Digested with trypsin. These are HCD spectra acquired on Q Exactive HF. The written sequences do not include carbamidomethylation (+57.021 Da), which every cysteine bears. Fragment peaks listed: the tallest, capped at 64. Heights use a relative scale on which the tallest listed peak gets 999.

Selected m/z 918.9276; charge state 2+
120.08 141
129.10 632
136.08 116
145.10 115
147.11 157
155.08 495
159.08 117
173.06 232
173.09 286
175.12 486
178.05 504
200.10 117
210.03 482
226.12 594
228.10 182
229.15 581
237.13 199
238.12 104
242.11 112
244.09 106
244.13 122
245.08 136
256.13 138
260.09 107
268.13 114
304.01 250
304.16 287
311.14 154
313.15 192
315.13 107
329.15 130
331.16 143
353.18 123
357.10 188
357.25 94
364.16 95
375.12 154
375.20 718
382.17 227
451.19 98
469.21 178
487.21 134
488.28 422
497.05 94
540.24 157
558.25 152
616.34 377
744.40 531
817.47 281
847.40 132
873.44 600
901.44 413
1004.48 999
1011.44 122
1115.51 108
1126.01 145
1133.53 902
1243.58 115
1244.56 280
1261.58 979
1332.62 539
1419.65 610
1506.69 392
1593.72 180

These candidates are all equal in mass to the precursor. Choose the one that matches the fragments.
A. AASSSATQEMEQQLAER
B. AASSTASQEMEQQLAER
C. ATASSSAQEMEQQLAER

The answer is C.

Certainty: 99%
Fragment ions: a(2) 145.10, b(2)-H2O 155.08, AS internal 159.08, b(2) 173.09, y(1) 175.12, AQ internal 200.10, b(3)-H2O 226.12, b(3) 244.13, y(2) 304.16, AQE-H2O internal 311.14, b(4)-H2O 313.15, AQE internal 329.15, b(4) 331.16, y(3) 375.20, b(6)-H2O 487.21, y(4) 488.28, y(5) 616.34, y(6) 744.40, y(7) 873.44, y(8) 1004.48, y(9)-H2O 1115.51, y(9) 1133.53, y(10)-H2O 1243.58, y(10)-NH3 1244.56, y(10) 1261.58, y(11) 1332.62, y(12) 1419.65, y(13) 1506.69, y(14) 1593.72